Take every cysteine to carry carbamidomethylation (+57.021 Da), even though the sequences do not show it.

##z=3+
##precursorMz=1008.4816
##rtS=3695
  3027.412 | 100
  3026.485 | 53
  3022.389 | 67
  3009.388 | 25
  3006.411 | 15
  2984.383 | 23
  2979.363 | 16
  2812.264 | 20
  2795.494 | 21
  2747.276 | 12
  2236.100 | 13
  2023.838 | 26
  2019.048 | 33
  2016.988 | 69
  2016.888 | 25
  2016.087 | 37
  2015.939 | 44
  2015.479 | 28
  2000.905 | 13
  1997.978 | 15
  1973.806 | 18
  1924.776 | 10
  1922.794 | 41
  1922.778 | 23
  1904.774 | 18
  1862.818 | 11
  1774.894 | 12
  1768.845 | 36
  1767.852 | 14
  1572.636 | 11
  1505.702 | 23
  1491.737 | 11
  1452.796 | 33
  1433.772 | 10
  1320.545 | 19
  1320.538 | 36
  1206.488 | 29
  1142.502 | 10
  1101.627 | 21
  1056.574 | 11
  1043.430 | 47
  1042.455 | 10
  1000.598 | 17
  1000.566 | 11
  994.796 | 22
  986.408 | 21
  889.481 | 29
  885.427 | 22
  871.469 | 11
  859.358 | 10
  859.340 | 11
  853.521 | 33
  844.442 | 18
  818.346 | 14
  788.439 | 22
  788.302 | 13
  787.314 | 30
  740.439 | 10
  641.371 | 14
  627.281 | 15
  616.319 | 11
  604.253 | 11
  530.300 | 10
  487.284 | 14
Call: LVPYGPLLFTPAMM(+15.99)GVNYGQACFEGM(+15.99)K, 55%; or LVPYGPLLFTPAM(+15.99)MGVNYGQACFEGM(+15.99)K, 35%
Localization is not certain.
Observed mass: 3022.423 Da
Peak labels for the first candidate: y5 = 627.281; y6 = 787.314; y8 = 986.408; y9 = 1043.430; y10 = 1206.488; y11 = 1320.538; y17 = 1922.794; y18 = 2023.838; y20++ = 1142.502; b5 = 530.300; b7 = 740.439; b8 = 853.521; b9 = 1000.598; b10 = 1101.627; y17-H2O = 1904.774; y25-CH4SO = 2747.276; internal PYGPLL = 641.371

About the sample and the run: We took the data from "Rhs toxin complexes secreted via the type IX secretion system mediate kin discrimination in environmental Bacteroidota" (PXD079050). Derived from Chryseobacterium nematophagum. Conditions of this sample: material: culture supernatant (secreted proteins); time: overnight culture; extract: TCA precipitation. enzyme=trypsin. Data were collected on timsTOF HT.